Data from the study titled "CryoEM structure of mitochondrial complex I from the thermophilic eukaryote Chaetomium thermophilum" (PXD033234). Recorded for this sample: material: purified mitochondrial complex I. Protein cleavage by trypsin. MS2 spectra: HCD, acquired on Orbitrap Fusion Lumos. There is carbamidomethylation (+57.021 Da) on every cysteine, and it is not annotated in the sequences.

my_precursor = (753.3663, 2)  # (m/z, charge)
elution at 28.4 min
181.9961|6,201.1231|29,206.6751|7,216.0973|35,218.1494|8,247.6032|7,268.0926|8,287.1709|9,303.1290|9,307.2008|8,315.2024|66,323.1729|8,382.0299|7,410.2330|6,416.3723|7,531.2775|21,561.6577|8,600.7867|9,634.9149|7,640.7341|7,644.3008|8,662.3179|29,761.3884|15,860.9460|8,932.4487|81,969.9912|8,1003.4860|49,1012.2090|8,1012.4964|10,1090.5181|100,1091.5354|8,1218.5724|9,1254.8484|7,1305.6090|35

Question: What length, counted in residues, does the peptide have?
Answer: Number of residues: 15.

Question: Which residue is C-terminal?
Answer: Lysine (K).

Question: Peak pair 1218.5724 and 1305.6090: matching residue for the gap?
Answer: Measured gap 87.0366 versus residue mass 87.0320: a match to serine (S).

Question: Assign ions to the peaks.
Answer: 218.15 is y2 +AK | 315.20 is y3 +P | 531.28 is y5 +SE | 662.32 is y6 +M | 761.39 is y7 +V | 932.45 is y9 +GN | 1003.49 is y10 +A | 1090.52 is y11 +S | 1218.57 is y12 +Q | 1305.61 is y13 +S | 201.12 is b2 +SI | 644.30 is y6-H2O | 600.79 is y12-H2O++ | 216.10 is int(SQ) | 303.13 is int(SQS)

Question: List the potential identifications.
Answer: SISQSAGNVMSEPAK, 99%